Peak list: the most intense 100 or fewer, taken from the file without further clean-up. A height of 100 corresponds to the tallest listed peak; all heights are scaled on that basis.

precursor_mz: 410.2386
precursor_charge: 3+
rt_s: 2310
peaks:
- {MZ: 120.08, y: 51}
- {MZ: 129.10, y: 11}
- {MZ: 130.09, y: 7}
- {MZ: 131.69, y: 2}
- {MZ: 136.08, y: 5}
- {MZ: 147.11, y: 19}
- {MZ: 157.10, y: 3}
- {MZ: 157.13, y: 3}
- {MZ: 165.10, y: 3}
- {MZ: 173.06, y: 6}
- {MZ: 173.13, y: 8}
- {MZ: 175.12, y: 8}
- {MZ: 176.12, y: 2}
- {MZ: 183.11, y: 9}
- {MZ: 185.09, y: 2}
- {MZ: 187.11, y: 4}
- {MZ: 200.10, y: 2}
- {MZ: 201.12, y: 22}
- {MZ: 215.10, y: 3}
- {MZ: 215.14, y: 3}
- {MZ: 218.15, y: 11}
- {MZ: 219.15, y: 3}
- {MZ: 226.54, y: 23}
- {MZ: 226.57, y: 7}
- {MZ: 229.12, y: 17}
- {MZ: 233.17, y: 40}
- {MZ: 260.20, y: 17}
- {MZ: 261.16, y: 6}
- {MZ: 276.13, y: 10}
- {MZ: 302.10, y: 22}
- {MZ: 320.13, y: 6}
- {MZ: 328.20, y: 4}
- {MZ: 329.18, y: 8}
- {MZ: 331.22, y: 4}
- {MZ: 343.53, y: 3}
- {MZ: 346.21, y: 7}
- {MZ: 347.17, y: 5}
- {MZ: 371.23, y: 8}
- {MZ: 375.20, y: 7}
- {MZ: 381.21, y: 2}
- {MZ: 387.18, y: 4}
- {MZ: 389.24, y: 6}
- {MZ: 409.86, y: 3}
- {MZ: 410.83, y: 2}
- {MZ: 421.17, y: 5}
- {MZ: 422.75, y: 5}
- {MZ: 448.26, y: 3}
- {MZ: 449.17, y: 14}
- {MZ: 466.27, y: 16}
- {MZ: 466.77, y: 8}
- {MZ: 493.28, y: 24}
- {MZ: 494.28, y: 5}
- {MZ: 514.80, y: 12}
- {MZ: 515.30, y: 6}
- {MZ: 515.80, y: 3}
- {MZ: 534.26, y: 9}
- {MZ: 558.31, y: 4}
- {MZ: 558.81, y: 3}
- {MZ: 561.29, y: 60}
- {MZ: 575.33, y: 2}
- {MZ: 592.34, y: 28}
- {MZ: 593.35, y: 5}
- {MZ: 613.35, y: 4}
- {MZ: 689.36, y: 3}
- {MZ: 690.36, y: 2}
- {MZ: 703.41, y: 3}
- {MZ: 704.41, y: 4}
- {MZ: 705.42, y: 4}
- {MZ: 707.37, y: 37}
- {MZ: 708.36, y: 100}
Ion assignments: 175.12 is y1, 331.22 is y2, 422.75 is y7^2+, 466.27 is y8^2+, 514.80 is y9^2+, 343.53 is y9^3+, 558.31 is y10^2+, 201.12 is b2, 183.11 is b2-H2O, 173.13 is a2, 176.12 is y1 iso1, 466.77 is y8^2+ iso1, 515.30 is y9^2+ iso1, 515.80 is y9^2+ iso2, 558.81 is y10^2+ iso1
Sequence: LSPSTLLADRR (0.90)
Chemical formula: C52H93N17O17; Error: +0.4 ppm; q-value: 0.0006; Measured neutral mass: 1227.694 Da; Residues the ladder does not order: T5-D9
Probably co-isolated: LDVFQAK (2+, m/z 410.73): 147.11 is y1, 218.15 is y2, 229.12 is b2, 346.21 is y3, 493.28 is y4, 592.34 is y5, 707.37 is y6

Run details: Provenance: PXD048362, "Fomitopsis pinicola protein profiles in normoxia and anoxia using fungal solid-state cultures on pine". Sample origin: Fomitopsis pinicola. enzyme=trypsin. Instrument used: Orbitrap Exploris 480.